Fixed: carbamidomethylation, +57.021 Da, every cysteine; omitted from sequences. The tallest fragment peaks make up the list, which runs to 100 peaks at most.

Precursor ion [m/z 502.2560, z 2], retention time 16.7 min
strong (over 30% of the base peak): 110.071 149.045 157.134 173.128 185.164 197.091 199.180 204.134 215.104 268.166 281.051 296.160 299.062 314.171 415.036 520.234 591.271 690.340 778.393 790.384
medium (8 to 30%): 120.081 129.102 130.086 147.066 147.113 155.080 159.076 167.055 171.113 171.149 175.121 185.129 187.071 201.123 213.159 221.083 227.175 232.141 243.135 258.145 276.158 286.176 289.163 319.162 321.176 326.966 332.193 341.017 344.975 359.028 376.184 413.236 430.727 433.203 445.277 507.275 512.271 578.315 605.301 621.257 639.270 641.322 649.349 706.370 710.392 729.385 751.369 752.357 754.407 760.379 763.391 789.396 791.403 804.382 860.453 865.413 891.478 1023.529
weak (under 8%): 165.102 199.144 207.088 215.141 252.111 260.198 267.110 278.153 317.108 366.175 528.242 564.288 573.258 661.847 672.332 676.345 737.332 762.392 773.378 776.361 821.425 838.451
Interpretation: [Acetyl]-ATVVASGGDGK - almost certain, 99%
Mods: acetylation on the N-terminus
Formula: C41H70N12O17
Calculated monoisotopic mass: 1002.4982 Da
Cleavages seen: 9 of 10
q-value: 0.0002
Protein match: Cytochrome b5 type B (CYB5B, A0ABI0P008)
Protein positions: 6-16
Taxon: Bos taurus
Ions assigned:
  129.10 y1-H2O+
  130.09 y1-NH3+
  147.11 y1+
  197.09 b2-H2O+
  204.13 y2+
  215.10 b2+
  252.11 y6-NH3++
  258.15 int(VAS)
  286.18 a3+
  296.16 b3-H2O+
  314.17 b3+
  317.11 int(SGGD)
  319.16 y3+
  376.18 y4+
  413.24 b4+
  433.20 y5+
  520.23 y6+
  573.26 y7-H2O+
  591.27 y7+
  672.33 y8-H2O+
  690.34 y8+
  789.40 y9+

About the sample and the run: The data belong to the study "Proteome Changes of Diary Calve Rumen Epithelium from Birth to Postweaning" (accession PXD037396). Sample species: Bos taurus. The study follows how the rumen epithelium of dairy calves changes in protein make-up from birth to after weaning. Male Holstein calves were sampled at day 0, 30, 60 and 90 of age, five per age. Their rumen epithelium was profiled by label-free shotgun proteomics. Recorded for this sample: strain: Holstein; material: rumen epithelium. Protease: trypsin. Mass spectrometer: Q Exactive HF. Fragmentation method: HCD.